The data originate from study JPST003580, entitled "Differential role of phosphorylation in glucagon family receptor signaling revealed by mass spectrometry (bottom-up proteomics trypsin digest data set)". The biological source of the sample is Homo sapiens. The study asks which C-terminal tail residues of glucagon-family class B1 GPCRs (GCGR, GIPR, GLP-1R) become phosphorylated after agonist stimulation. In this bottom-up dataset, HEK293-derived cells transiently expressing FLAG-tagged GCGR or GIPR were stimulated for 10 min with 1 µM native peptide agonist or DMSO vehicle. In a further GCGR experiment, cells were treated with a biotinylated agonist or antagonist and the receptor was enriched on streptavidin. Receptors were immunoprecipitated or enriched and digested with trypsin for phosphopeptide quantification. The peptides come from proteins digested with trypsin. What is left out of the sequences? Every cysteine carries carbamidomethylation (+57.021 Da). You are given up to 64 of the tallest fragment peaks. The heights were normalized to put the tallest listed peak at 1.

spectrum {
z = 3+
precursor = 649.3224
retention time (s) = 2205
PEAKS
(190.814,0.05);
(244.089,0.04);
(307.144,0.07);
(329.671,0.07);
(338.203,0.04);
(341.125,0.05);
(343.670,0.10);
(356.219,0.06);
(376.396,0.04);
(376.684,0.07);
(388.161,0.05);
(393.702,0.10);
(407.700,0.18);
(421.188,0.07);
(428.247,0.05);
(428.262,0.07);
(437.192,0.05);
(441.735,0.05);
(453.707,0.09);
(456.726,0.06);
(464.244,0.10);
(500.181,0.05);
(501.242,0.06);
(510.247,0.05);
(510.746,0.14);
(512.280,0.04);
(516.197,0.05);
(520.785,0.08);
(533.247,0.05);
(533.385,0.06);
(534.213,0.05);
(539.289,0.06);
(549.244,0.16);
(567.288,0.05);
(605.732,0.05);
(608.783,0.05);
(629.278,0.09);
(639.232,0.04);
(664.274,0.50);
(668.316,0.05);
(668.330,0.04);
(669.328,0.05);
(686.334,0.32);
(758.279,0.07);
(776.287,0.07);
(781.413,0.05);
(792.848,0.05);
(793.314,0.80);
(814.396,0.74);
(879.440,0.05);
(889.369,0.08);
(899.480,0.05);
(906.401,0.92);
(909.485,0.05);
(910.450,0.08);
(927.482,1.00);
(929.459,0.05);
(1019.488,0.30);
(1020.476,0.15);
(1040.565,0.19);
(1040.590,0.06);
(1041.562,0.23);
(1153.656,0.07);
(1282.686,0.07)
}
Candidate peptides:
* EAVEKELGALQQCWER [60%]
* something else [40%]
Fragment annotation:
b9: 927.482
y6: 906.401
b6: 686.334
y7: 1019.488
b10+i: 1041.562
b10: 1040.565
b6(2+): 343.670
b9(2+): 464.244
b10(2+): 520.785
b9-17: 910.450
y6-17: 889.369
y7-18(2+): 501.242
b5-18: 539.289
b9-18: 909.485
y7(2+): 510.247
b7-18: 781.413
a9: 899.480
b6-18: 668.330
b10-17(2+): 512.280